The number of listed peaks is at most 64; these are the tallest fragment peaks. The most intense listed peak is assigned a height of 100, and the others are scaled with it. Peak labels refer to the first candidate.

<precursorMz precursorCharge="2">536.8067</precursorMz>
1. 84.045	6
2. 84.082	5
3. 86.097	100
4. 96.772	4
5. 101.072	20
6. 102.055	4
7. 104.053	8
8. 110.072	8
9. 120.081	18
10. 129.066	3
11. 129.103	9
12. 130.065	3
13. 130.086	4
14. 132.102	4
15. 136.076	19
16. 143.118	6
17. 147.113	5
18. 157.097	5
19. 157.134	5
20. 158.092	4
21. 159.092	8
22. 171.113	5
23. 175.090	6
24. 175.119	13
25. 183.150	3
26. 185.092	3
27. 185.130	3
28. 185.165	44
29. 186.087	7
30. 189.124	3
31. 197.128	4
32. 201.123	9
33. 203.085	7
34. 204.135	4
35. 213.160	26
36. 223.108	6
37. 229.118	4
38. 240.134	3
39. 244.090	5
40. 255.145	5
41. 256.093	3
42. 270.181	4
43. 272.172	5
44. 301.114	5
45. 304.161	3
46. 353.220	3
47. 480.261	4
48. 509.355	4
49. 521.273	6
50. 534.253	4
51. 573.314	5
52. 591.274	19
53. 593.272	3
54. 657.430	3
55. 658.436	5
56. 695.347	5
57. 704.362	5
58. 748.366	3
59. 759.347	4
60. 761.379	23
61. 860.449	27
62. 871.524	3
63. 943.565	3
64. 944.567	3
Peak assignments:
175.119	y1
272.172	y2
534.253	y4
591.274	y5
704.362	y6
761.379	y7
860.449	y8
480.261	y9 2+
213.160	b2
158.092	y1-NH3
255.145	y2-NH3
185.165	a2
129.103	int(VG-CO)
143.118	int(GL-CO)
157.097	int(VG)
171.113	int(GL)
270.181	int(VGL)
86.097	imm L/I
104.053	imm M
Ranked matches:
- LVVGLGMMPR (99%)
Modifications: none
Molecular formula: C47H85N13O11S2
Bond coverage: 8 of 9
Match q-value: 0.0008
Observed mass: 1071.599 Da

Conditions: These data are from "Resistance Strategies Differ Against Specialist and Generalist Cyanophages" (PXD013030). Sample conditions: organism: Synechococcus; treatment: cyanophage infection. Digestion protease: trypsin. The measurements used Q Exactive as the mass spectrometer and HCD for fragmentation.